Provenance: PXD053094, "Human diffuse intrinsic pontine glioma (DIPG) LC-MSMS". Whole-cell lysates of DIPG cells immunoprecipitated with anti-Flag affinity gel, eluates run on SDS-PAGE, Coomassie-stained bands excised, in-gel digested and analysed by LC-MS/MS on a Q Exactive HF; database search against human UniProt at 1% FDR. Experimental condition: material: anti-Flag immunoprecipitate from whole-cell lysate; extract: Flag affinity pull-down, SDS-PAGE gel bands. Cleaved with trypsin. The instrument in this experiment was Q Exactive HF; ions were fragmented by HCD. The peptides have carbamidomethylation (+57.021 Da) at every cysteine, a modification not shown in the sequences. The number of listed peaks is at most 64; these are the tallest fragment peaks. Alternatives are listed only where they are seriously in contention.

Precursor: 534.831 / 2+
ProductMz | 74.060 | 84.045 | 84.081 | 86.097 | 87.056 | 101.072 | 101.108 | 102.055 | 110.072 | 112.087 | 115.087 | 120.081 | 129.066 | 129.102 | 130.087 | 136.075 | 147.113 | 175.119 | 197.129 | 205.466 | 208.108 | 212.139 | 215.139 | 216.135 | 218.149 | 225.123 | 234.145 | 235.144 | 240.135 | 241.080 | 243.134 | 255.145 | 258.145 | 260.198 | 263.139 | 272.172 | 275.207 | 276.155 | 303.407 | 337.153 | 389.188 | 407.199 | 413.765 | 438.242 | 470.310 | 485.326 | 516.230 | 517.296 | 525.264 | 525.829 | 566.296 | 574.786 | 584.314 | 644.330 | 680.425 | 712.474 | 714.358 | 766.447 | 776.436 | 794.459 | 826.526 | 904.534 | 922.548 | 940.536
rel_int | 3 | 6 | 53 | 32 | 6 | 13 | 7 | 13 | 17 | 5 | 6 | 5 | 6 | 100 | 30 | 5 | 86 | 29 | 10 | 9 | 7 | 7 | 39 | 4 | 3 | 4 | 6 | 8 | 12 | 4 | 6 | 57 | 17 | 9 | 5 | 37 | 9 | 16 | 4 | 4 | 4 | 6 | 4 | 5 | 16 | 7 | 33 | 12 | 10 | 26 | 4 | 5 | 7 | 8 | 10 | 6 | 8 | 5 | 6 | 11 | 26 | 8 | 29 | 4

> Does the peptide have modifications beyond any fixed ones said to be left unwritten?
No.

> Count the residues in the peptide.
Residues: 9.

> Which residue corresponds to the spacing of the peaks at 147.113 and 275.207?
Measured gap 128.094 versus residue mass 128.095: a match to lysine (K).

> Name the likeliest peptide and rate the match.
EINARPIKK, firm

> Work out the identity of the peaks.
Imm-E-H2O at 84.045, Imm-K-NH3 at 84.081, Imm-L/I at 86.097, Imm-N at 87.056, Imm-K at 101.108, a1 at 102.055, Imm-R-NH3 at 112.087, y1-H2O at 129.102, y1-NH3 at 130.087, y1 at 147.113, a2 at 215.139, b2-H2O at 225.123, b2 at 243.134, y2 at 275.207, y7 2+ at 413.765, y8 2+ at 470.310, p-H2O 2+ at 525.829, b5 at 584.314, y6 at 712.474, b7-H2O at 776.436, b7 at 794.459, y7 at 826.526, b8-H2O at 904.534, b8 at 922.548

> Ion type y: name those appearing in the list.
y1, y2, y6, y7 and y8.